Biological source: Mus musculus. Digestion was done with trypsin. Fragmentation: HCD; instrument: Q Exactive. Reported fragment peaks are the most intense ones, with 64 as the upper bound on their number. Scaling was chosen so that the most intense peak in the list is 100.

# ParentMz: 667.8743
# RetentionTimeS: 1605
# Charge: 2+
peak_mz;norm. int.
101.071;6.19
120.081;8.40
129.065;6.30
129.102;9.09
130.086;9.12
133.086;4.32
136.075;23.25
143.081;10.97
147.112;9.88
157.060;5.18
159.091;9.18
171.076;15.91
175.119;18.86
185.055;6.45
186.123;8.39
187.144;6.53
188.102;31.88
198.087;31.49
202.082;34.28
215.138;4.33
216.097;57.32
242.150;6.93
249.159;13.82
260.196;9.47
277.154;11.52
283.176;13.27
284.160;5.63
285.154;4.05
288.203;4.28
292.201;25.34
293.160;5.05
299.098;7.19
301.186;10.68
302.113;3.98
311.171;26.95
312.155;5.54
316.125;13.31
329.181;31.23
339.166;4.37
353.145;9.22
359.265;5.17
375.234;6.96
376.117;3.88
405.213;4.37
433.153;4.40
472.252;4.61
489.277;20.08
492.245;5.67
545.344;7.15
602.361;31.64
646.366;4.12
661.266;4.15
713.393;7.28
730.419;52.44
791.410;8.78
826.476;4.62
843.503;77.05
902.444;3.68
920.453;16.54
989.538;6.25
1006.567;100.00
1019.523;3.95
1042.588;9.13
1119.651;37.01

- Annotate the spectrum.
  175.119 = y1, 288.203 = y2, 375.234 = y3, 1006.567 = y8, 1119.651 = y9, 216.097 = b2, 329.181 = b3, 989.538 = y8-17, 198.087 = b2-18, 311.171 = b3-18, 312.155 = b3-17, 472.252 = b8-17(2+), 188.102 = a2, 301.186 = a3, 101.071 = immonium Q, 120.081 = immonium F

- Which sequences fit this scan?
  NTLQKDIFSIR (secure)
Apparently also in the isolation window: SNNVEMDWVLK (2+, m/z 667.82): 147.112 = y1, 202.082 = b2, 260.196 = y2, 316.125 = b3, 359.265 = y3, 545.344 = y4, 791.410 = y6, 920.453 = y7, 1019.523 = y8